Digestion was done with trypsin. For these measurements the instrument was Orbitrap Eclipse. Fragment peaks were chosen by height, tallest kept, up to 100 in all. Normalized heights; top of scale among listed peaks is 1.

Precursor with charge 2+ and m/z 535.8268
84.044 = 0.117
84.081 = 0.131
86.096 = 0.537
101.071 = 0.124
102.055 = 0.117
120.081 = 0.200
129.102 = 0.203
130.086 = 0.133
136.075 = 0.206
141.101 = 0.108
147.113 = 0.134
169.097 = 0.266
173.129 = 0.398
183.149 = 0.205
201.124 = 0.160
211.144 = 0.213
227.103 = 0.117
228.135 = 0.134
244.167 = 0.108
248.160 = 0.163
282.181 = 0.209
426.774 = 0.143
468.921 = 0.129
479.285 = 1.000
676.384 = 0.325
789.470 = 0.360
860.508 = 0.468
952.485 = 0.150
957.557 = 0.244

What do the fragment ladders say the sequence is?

The precursor, m/z 535.8268 with charge state 2+, has neutral mass 1069.639 Da.

The y ions, taken from the C-terminus, build up from water plus a proton (19.018):
y1 147.113: +128.095 = K
y2 248.160: +101.047 = T
y? 676.384: +428.224 = a gap of unknown composition
y? 789.470: +113.086 = L/I
y? 860.508: +71.038 = A
y? 957.557: +97.049 = P
Mass difference, last y ion to MH+: 113.09 = L/I

The b ions, taken from the N-terminus, build up from a proton (1.007):
b2 211.144: +210.137 = a gap that could be L/I + P
b3 282.181: +71.037 = A

What the steps support is LPAL<gap 428.224>TK; they leave the rest open. Leu and Ile weigh the same, so both are written L.

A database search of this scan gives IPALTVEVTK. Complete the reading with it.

428.224: TVEV, 428.227 by calculation
Its calculated mass is 1069.638 Da, and the precursor gives 1069.639.

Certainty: very strong, 99%
Explained peaks:
mz,ion
147.113,y1
248.160,y2
676.384,y6
789.470,y7
860.508,y8
957.557,y9
479.285,y9^2
211.144,b2
282.181,b3
129.102,y1-H2O
130.086,y1-NH3
183.149,a2
141.101,int. PA-CO
169.097,int. PA
173.129,int. TV-CO
201.124,int. TV
84.044,imm E-H2O
84.081,imm K-NH3
86.096,imm L/I
102.055,imm E